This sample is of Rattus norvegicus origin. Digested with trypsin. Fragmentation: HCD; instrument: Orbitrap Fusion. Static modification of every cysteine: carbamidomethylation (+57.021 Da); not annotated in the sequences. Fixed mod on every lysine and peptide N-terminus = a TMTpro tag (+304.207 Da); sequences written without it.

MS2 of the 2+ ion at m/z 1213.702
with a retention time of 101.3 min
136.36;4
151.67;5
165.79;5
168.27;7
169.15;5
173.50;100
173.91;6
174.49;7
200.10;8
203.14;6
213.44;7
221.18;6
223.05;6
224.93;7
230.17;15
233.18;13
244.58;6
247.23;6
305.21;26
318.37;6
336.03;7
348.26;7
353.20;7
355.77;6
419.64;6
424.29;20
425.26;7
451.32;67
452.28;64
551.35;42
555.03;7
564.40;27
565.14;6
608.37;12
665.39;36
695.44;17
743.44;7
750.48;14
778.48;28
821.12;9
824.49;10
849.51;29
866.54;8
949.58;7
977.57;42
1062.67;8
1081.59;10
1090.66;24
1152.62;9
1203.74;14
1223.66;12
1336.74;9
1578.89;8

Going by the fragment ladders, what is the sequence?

The precursor appears at m/z 1213.702 with charge 2+; its neutral mass is 2425.389 Da.

y ladder (C-terminus first), start = water + proton (19.018):
y1 451.32: +432.30 = K(+304.21)
y2 564.40: +113.08 = L/I
y3 695.44: +131.04 = M
y4 824.49: +129.05 = E
y6 1081.59: +257.10 = a gap that could be A + W, or C(+57.02) + P, or E + Q
y7 1152.62: +71.03 = A
y8 1223.66: +71.04 = A
y9 1336.74: +113.08 = L/I
Taking the last y ion from MH+ leaves 1089.66 = residues left unassigned

b ions: N-terminus first, starting mass one proton (1.007):
b1 452.28: +451.27 = F with the terminal +304.21
b2 551.35: +99.07 = V
b3 608.37: +57.02 = G
b4 665.39: +57.02 = G
b5 778.48: +113.09 = L/I
b6 849.51: +71.03 = A
b7 977.57: +128.06 = Q
b8 1090.66: +113.09 = L/I
b9 1203.74: +113.08 = L/I

Partial sequence: FVGGLAQLLAA<257.10>EMLK. I and L are not distinguished.

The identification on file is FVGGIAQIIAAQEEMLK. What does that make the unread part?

257.10 = QE (calculated 257.101)
Total: 2425.390 Da calculated, 2425.389 Da from the precursor.

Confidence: very strong
Peak labels: 451.32 -> y1, 452.28 -> b1, 977.57 -> b7, 551.35 -> b2, 665.39 -> b4, 849.51 -> b6, 778.48 -> b5, 564.40 -> y2, 305.21 -> cleaved tag, 1090.66 -> b8, 424.29 -> a1, 695.44 -> y3, 1203.74 -> b9, 750.48 -> a5, 1223.66 -> y8, 608.37 -> b3, 1081.59 -> y6, 824.49 -> y4, 1152.62 -> y7, 1336.74 -> y9, 1062.67 -> a8, 200.10 -> int(AQ), 949.58 -> a7